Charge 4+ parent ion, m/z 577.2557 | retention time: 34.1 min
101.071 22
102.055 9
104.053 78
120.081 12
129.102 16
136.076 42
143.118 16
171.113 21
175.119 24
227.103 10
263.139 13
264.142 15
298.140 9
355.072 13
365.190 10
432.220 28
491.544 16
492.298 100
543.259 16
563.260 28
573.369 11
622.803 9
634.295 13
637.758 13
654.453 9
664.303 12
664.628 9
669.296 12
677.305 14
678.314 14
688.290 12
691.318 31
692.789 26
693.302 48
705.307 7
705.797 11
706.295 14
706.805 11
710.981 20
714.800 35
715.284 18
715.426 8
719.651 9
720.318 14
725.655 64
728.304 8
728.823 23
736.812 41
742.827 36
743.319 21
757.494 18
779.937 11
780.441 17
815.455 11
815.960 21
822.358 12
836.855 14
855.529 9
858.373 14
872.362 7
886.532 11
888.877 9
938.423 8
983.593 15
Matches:
* MPSAVGYQPTLATEMGAMQER plus a calcium ion in place of two protons (+37.947 Da), site not determined, high, 90%
From protein: ATP synthase subunit beta (atpD, F0RER9) | Residues: 300-320 | Taxon: Cellulophaga lytica | Measured neutral mass: 2304.994 Da
Fragment matches:
175.12 → y1
432.22 → y3
563.26 → y4
634.30 → y5
691.32 → y6
822.36 → y7
637.76 → y11^2
688.29 → y12^2
736.81 → y13^2
543.26 → b6
728.30 → y13-17^2
101.07 → imm. Q
102.06 → imm. E
104.05 → imm. M
136.08 → imm. Y

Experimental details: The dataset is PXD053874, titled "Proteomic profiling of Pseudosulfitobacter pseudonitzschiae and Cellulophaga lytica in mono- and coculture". Species in the dataset: Cellulophaga lytica and Pseudosulfitobacter pseudonitzschiae. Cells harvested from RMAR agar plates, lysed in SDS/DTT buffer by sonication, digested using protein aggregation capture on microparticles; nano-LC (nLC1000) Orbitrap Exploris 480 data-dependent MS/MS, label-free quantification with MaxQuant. Recorded for this sample: material: cells from agar colonies; medium: RMAR agar (1.2% agar). Protein digestion was performed with trypsin. Acquisition details: instrument Orbitrap Exploris 480, fragmentation HCD.